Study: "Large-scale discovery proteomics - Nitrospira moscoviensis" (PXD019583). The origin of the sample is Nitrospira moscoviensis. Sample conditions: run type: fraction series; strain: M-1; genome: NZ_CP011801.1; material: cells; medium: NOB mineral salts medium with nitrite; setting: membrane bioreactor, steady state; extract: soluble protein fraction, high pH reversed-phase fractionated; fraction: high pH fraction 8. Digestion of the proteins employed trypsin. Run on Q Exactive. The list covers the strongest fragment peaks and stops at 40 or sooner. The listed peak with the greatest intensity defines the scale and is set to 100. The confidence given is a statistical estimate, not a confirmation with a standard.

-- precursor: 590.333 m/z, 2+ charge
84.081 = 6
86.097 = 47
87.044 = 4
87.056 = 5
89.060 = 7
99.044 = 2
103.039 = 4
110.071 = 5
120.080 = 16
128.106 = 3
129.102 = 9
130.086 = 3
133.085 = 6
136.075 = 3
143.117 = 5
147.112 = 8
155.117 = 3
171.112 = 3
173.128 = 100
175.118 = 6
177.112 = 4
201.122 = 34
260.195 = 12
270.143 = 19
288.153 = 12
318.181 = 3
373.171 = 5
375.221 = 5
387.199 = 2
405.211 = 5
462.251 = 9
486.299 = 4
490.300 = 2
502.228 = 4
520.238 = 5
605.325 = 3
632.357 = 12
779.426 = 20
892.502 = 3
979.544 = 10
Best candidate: SLSIFGLSDIK
Est. probability: 0.99
Modified residues: none | Chemical formula: C54H90N12O17 | Theoretical neutral mass: 1178.6547 Da | Source protein: Putative Heavy metal efflux pump, CzcA family, Acriflavine resistance protein B (NITMOv2_2410, A0A0K2GCY9) | Protein positions: 84-94 | Observed mass: 1178.651 Da | Order not shown by the fragments: S1-L2
Marked peaks:
| m/z | ion |
|---|---|
| 147.112 | y1 |
| 260.195 | y2 |
| 375.221 | y3 |
| 462.251 | y4 |
| 632.357 | y6 |
| 779.426 | y7 |
| 892.502 | y8 |
| 979.544 | y9 |
| 201.122 | b2 |
| 288.153 | b3 |
| 605.325 | b6 |
| 129.102 | y1-H2O |
| 130.086 | y1-NH3 |
| 270.143 | b3-H2O |
| 173.128 | a2 |
| 143.117 | internal-GL-CO |
| 171.112 | internal-GL |
| 318.181 | internal-IFG |
| 373.171 | internal-GLSD |
| 405.211 | internal-SIFG |
| 84.081 | immonium K-NH3 |
| 86.097 | immonium L/I |
| 120.080 | immonium F |